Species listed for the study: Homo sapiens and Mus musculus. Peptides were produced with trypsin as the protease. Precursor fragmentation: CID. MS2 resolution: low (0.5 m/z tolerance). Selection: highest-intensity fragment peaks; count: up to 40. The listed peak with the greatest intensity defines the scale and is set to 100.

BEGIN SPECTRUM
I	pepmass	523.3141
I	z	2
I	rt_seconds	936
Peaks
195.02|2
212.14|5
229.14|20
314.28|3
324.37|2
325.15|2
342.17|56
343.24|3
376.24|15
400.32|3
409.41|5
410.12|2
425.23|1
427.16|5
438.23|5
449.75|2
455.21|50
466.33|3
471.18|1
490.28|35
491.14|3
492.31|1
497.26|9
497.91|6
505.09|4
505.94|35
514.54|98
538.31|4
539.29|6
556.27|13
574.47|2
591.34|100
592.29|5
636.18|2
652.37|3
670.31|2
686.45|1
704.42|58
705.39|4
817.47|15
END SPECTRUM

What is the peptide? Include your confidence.
NNLLTNK(tmt)
Estimated probability: 0.99

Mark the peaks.
212.14 is b2-NH3, 229.14 is b2, 314.28 is a3, 325.15 is b3-NH3, 342.17 is b3, 376.24 is y1, 409.41 is y5 2+, 438.23 is b4-NH3, 455.21 is b4, 466.33 is y6 2+, 490.28 is y2, 491.14 is y2 isotope, 514.54 is precursor-H2O 2+, 538.31 is b5-H2O, 539.29 is b5-NH3, 556.27 is b5, 591.34 is y3, 592.29 is y3 isotope, 652.37 is b6-H2O, 670.31 is b6, 686.45 is y4-H2O, 704.42 is y4, 705.39 is y4 isotope, 817.47 is y5

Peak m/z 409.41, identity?
The peak at m/z 409.41 comes from y5 2+, that is, the last 5 residues (LLTNK), charge 2+.

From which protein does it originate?
Guanine deaminase (GDA, Q9Y2T3, Homo sapiens), residues 268 to 274 (not unique: other genes encoding it, 1).